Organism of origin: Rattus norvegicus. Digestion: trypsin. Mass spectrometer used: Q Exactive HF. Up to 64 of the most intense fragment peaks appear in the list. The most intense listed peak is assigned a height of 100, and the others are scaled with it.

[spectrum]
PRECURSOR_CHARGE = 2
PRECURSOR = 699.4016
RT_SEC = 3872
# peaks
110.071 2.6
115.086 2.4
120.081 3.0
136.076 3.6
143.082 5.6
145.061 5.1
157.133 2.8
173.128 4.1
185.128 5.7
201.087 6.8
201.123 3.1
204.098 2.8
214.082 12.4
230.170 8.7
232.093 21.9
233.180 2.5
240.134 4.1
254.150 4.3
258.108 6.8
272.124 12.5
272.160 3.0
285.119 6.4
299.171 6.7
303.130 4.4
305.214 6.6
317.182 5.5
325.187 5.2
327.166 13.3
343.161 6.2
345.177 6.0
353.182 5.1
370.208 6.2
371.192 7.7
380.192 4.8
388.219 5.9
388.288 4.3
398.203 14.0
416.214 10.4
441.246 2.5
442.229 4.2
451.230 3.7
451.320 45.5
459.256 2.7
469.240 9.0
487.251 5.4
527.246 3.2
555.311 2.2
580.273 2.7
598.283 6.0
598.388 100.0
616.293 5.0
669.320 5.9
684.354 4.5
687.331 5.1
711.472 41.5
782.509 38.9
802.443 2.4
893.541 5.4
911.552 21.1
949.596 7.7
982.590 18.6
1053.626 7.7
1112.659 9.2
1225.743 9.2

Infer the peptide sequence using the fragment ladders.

The precursor, m/z 699.4016 with charge state 2+, has neutral mass 1396.789 Da.

y-ion series, C-terminus onward, starting at 19.018 (water plus a proton):
y1 451.320: +432.302 = K(+304.21)
y2 598.388: +147.068 = F
y3 711.472: +113.084 = L/I
y4 782.509: +71.037 = A
y5 911.552: +129.043 = E
y6 982.590: +71.038 = A
y7 1053.626: +71.036 = A
The gap from the last y ion to the whole peptide (MH+) is 344.17, which corresponds to a gap of unknown composition

b ladder, starting at 1.007 for a proton, read from the N-terminus:
b2 145.061: +144.054 = perhaps G + S (order unknown)
b3 232.093: +87.032 = S
b4 345.177: +113.084 = L/I
b5 416.214: +71.037 = A
b6 487.251: +71.037 = A
b7 616.293: +129.042 = E
b8 687.331: +71.038 = A
MH+ less water exceeds the last b ion by 692.45, corresponding to a gap of unknown composition

Partial sequence: (144.054 Da)SLAAEALFK[TMTpro]. Read L as L or I.

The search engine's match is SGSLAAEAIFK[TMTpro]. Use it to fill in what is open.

144.054: SG, 144.053 by calculation
Total: 1396.789 Da calculated, 1396.789 Da from the precursor.

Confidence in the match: confident
Peak annotations: y(2) at 598.388, y(1) at 451.320, y(3) at 711.472, y(4) at 782.509, b(3) at 232.093, y(5) at 911.552, y(6) at 982.590, b(5)-H2O at 398.203, b(4)-H2O at 327.166, int. AAE at 272.124, b(3)-H2O at 214.082, b(5) at 416.214, b(6)-H2O at 469.240, y(7) at 1053.626, int. AE at 201.087, intact tag at 305.214, int. AAEA at 343.161, b(7)-H2O at 598.283, b(4) at 345.177, b(8)-H2O at 669.320, a(5) at 388.219, int. LA at 185.128, int. AA at 143.082, a(4) at 317.182, y(5)-H2O at 893.541, b(6) at 487.251, b(2) at 145.061, b(8) at 687.331, b(7) at 616.293, int. SLA-H2O at 254.150, int. SL-CO at 173.128, int. SL at 201.123, int. SLA at 272.160, imm F at 120.081, a(3) at 204.098, int. LA-CO at 157.133, a(6) at 459.256, int. AA-CO at 115.086